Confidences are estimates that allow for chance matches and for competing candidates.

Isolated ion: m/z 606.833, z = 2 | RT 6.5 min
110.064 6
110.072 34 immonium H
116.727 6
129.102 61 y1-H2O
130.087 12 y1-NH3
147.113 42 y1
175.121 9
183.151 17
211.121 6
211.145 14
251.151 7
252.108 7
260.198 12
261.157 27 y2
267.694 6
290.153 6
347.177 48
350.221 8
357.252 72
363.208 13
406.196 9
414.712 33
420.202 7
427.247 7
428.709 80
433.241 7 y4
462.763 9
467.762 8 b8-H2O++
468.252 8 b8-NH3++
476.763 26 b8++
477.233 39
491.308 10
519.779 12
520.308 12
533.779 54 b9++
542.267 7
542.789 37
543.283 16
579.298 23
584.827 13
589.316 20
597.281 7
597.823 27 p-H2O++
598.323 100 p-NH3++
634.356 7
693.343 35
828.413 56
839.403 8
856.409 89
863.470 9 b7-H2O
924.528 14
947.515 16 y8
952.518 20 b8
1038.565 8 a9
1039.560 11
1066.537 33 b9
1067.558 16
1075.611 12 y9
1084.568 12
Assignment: HKRFPNTANK
Confidence: fairly confident, 90%
PTMs: none | Calculated monoisotopic mass: 1211.6523 Da | Share of listed intensity explained: 38% | Cleavages seen: 5 of 9 | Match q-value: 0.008 | From protein: Small acid-soluble spore protein, alpha/beta-type, conserved site (DEACI_0850, A0A8S0X0S5) | Protein positions: 33-42 | Taxon: Acididesulfobacillus acetoxydans | Precursor neutral mass: 1211.651 Da | Order not fixed by the main ion series: R3-N6, T7-A8

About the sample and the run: The sample under study is from Acididesulfobacillus acetoxydans. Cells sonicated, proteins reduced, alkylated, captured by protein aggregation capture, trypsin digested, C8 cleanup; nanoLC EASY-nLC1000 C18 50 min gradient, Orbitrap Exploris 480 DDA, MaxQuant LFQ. Digest: trypsin. The spectra come from Orbitrap Exploris 480, and fragmentation was by HCD.